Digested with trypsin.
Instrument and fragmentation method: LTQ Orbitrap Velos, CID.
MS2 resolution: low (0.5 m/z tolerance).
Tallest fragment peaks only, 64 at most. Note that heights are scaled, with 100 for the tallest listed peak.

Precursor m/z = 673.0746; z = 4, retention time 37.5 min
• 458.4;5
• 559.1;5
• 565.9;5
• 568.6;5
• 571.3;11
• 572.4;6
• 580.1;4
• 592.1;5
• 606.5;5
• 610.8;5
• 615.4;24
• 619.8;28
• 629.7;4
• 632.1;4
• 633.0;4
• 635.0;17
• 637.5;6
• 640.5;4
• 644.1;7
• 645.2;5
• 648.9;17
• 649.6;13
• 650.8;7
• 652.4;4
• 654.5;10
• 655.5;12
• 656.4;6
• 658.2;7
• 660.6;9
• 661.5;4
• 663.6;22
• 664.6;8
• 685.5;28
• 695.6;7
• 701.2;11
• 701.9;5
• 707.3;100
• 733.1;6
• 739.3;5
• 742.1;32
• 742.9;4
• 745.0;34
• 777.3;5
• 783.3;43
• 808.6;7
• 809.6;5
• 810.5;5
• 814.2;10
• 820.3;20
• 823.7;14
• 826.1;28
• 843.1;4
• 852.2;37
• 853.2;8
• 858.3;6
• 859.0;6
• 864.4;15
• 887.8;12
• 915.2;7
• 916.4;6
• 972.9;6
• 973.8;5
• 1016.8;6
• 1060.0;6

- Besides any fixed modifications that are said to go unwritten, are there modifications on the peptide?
  Nope.

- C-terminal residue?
  K, lysine.

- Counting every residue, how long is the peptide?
  A total of 26 residues.

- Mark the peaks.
  y12++ (635.0) | y13++ +T (685.5) | y14++ +L (742.1) | y15++ +Y (823.7) | y16++ +G (852.2) | y21++ (1060.0) | y21+++ (707.3) | y22+++ +L (745.0) | y23+++ +D (783.3) | y24+++ +Q (826.1) | y25+++ +D (864.4) | b5 (571.3) | b13++ (660.6) | y6-H2O (654.5) | y6-NH3 (655.5) | y17++ or b18++ (887.8) | y6-NH3 isotope (656.4)

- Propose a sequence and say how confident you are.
  VDQDLSSGNAGYLTGASHEDLQAGRK, high, 99%

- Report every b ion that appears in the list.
  b5 and b13.

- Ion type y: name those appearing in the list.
  y12, y13, y14, y15, y16, y21, y22, y23, y24 and y25.

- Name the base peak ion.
  m/z 707.3 is y21+++: the last 21 residues (SSGNAGYLTGASHEDLQAGRK), charge 3+.

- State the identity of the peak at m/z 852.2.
  The peak at m/z 852.2 is the ion y16++, which here means the last 16 residues (GYLTGASHEDLQAGRK), charge 2+.